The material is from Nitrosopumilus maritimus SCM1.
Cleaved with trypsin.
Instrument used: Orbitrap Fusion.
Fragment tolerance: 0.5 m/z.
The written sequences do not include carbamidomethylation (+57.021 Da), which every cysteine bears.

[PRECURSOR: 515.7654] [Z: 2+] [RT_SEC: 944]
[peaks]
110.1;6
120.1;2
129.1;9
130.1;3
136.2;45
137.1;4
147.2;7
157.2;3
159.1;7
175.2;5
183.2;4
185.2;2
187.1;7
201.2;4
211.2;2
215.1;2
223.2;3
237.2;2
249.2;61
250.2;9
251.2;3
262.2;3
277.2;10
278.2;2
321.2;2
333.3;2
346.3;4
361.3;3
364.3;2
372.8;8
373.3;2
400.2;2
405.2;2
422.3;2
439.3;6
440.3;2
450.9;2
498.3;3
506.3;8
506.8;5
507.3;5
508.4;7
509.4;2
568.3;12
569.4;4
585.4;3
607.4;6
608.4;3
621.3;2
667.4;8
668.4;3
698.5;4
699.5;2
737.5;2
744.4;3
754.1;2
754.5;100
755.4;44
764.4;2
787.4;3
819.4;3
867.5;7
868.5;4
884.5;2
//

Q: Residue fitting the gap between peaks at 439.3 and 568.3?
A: Observed difference: 129.0. Matching residue: glutamate (E). Residue mass: 129.0.

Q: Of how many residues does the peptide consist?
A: Its length is 8 residues.

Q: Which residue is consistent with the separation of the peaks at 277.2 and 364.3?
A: Spacing 87.1 -> serine (S), residue mass 87.0.

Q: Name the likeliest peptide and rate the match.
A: YISVETYR
Confidence: 0.99

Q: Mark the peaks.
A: 175.2 [y1 +R], 439.3 [y3 +TY], 568.3 [y4 +E], 667.4 [y5 +V], 754.5 [y6 +S], 867.5 [y7 +I], 277.2 [b2 +YI], 364.3 [b3 +S], 157.2 [y1-H2O], 422.3 [y3-NH3], 737.5 [y6-NH3], 346.3 [b3-H2O], 249.2 [a2], 506.8 [precursor-H2O(2+)], 440.3 [y3 13C], 569.4 [y4 13C], 668.4 [y5 13C], 755.4 [y6 13C], 868.5 [y7 13C]

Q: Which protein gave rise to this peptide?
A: Pyridoxamine 5'-phosphate oxidase family protein (Nmar_1094, A9A4L2), residues 20 to 27.